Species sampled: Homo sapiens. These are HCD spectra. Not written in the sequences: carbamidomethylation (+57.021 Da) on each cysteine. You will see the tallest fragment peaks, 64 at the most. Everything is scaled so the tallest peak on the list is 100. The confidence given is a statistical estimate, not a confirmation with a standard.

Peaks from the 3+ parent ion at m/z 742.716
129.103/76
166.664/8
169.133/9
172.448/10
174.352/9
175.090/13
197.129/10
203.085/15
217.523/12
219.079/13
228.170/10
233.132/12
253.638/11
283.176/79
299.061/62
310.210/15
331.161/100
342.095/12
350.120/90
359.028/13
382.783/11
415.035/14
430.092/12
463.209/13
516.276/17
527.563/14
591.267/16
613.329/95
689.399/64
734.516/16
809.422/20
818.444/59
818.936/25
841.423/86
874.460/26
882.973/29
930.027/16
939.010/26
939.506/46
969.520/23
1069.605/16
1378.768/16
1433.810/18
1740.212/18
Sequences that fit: {"MAM(ox)LQEEPVIVKPMPGKPNT": "50%", "M(ox)AMLQEEPVIVKPMPGKPNT": "45%"}
The fragments leave the site open.
Peak identities (best match):
331.161,y3
516.276,y5
613.329,y6
841.423,y8
969.520,y9
689.399,y13(2+)
818.444,y15(2+)
939.010,y17(2+)
203.085,b2
350.120,b3
463.209,b4
591.267,b5
175.090,a2
169.133,internal PV-CO
197.129,internal PV
219.079,internal AM(ox)
228.170,internal VK
283.176,internal PGK
310.210,internal PVI
939.506,y17(2+) 13C